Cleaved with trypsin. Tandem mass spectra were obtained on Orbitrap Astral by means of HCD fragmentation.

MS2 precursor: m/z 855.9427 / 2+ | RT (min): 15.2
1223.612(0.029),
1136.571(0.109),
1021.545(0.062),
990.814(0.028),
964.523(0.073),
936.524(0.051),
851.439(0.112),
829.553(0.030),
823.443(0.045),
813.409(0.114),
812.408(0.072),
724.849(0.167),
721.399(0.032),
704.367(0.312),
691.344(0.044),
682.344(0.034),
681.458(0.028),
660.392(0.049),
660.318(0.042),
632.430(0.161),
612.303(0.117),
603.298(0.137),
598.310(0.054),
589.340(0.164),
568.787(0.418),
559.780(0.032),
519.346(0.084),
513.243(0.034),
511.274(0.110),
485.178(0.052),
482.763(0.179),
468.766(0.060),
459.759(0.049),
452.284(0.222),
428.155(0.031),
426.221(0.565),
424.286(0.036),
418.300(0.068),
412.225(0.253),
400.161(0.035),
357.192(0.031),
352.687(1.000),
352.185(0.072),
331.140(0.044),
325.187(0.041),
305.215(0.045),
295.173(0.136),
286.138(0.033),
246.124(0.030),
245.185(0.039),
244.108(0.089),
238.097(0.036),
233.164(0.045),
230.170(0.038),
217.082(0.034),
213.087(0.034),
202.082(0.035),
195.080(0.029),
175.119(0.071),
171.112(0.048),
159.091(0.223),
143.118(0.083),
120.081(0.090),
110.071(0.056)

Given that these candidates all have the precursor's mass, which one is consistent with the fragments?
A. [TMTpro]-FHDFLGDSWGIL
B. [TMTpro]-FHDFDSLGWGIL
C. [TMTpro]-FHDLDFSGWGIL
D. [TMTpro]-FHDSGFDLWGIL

Best fit: A

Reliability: 99%
Peaks accounted for:
b7 2+: 568.79
b3: 704.37
Imm-W: 159.09
b1: 452.28
b10-H2O 2+: 724.85
b2: 589.34
b8-H2O 2+: 603.30
b8 2+: 612.30
b4: 851.44
b6 2+: 511.27
b7: 1136.57
Imm-F: 120.08
b5: 964.52
b6: 1021.55
Imm-H: 110.07
a5: 936.52
tag ion: 305.22
a4: 823.44
int SWG: 331.14
y2: 245.19
a1: 424.29
int HDF: 400.16
int HDFL: 513.24
int LGD: 286.14
b7-H2O 2+: 559.78
int WGI: 357.19
b8: 1223.61